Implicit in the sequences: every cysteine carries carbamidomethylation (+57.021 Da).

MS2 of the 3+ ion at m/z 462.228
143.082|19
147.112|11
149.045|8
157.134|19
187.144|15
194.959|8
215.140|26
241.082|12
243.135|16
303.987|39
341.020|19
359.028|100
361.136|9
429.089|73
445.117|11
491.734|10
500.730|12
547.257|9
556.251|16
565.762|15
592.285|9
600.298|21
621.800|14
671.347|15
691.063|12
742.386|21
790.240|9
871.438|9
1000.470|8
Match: AALEEEAASHTQK
Conf.: 99%
Modifications: none
Formula: C57H93N17O23
Theoretical neutral mass: 1383.6630 Da
Residues whose order the peaks leave open: L3-E4, A8-Q12
Fragment annotation:
| m/z | ion |
|---|---|
| 742.39 | y7+ |
| 143.08 | b2+ |
| 556.25 | y10-H2O++ |
| 671.35 | y6+ |
| 621.80 | y11++ |
| 500.73 | y9++ |
| 147.11 | y1+ |
| 491.73 | y9-H2O++ |
| 871.44 | y8+ |
| 1000.47 | y9+ |

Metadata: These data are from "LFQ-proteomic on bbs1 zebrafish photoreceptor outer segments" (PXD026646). Source organism: Danio rerio. Conditions of this sample: material: photoreceptor outer segments (retina); genotype: wild type sibling; time: adult, 5 months; extract: sucrose gradient enriched outer segments. The proteins underwent trypsin digestion. Instrument: Q Exactive HF, HCD.